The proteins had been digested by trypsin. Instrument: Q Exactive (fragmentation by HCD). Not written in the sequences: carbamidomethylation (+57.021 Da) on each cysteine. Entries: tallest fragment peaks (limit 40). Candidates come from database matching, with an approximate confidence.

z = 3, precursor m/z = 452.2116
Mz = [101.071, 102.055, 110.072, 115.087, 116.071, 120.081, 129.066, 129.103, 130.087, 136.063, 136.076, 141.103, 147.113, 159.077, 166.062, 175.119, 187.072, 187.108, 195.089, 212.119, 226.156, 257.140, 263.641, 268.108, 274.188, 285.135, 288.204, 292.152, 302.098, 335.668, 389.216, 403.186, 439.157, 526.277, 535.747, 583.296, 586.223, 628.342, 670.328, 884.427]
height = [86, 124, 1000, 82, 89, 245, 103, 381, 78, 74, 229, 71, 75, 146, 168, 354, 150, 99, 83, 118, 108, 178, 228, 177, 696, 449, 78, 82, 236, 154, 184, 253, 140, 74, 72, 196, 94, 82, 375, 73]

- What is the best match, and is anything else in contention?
  FHGEDVSGHDVR (99%)

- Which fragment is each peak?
  m/z 110.072: H immonium
m/z 274.188: y2
m/z 285.135: b2
m/z 670.328: y6
m/z 175.119: y1
m/z 403.186: y11^3+
m/z 120.081: F immonium
m/z 302.098: int. GED
m/z 263.641: y4^2+
m/z 583.296: y5
m/z 389.216: y3
m/z 257.140: a2
m/z 335.668: y6^2+
m/z 187.072: int. GE
m/z 159.077: int. GE-28
m/z 439.157: int. HGED
m/z 102.055: E immonium
m/z 187.108: int. VS
m/z 586.223: b5
m/z 195.089: int. HG
m/z 292.152: y5^2+
m/z 526.277: y4
m/z 884.427: y8
m/z 535.747: y10^2+